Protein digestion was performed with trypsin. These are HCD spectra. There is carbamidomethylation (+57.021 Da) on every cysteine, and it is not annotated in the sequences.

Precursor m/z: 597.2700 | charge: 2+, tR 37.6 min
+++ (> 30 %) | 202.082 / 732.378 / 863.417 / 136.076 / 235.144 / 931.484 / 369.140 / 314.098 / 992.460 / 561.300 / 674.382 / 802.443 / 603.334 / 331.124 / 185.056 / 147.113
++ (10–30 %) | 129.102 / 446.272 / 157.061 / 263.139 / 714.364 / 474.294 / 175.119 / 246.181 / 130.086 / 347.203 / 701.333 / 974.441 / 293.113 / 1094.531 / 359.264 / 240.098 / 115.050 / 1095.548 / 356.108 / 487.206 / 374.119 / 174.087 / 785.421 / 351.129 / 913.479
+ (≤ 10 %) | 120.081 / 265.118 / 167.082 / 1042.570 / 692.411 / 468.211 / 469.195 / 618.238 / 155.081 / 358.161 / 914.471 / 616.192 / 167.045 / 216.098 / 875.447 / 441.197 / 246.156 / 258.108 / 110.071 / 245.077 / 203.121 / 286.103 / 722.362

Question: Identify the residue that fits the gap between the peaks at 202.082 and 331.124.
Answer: A difference of 129.042 is observed; it matches glutamate (E), residue mass 129.043.

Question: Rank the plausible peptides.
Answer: SNEMEEDLVK
Confidence: confident

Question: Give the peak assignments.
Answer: b2 202.082 | y6 732.378 | y7 863.417 | b3-17 314.098 | y8 992.460 | y5 603.334 | b3 331.124 | b2-17 185.056 | y1 147.113 | y1-18 129.102 | y6-18 714.364 | y4 474.294 | y2 246.181 | y1-17 130.086 | y8-18 974.441 | y3 359.264 | EED-18 internal 356.108 | EEDL internal 487.206 | EED internal 374.119 | a2 174.087 | EDL internal 358.161 | ED internal 245.077